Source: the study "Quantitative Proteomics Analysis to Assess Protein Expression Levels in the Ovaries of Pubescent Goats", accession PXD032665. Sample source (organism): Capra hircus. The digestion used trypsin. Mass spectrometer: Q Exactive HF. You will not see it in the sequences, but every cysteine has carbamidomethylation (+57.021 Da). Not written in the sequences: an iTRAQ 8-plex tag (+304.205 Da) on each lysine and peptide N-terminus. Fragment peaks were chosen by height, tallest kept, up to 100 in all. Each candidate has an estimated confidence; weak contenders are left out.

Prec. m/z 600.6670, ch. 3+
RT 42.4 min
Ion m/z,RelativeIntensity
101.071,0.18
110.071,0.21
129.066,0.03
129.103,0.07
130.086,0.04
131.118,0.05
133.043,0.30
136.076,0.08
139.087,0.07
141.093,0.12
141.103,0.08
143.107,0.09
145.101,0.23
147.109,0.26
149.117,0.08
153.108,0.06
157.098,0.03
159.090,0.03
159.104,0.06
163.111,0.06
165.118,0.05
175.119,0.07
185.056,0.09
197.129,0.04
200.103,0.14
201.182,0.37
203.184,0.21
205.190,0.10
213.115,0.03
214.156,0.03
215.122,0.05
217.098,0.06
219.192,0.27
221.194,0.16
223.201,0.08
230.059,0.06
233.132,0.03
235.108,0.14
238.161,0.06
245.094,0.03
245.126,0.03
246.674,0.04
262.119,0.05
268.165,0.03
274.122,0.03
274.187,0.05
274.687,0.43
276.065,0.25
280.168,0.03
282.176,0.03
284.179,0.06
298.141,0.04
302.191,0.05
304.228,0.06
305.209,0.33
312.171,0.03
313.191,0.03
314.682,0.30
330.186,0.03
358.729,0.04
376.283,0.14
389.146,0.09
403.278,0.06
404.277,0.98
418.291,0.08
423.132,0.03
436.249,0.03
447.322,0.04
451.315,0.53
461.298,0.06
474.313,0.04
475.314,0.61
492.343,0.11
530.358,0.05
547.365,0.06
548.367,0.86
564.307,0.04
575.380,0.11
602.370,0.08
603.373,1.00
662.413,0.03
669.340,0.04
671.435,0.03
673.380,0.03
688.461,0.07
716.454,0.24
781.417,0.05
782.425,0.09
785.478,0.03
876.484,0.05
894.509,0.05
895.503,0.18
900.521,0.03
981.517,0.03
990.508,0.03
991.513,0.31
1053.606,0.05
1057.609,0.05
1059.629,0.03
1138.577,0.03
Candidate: VAQLCDFNPK, probability 99%
Precursor mass error: -3.9 ppm
Intensity explained: 55%
Cleavages seen: 9 of 9
Peak annotations:
101.071	imm(Q)
133.043	imm(C(cam))
200.103	internal-AQ
262.119	internal-FN
274.122	internal-LC
274.687	y2++
276.065	internal-CD
305.209	tag ion
376.283	a1
389.146	internal-LCD
404.277	b1
423.132	internal-CDF
447.322	a2
451.315	y1
475.314	b2
530.358	y2-H2O
548.367	y2
575.380	a3
603.373	b3
662.413	y3
688.461	a4
716.454	b4
876.484	b5
991.513	b6
1138.577	b7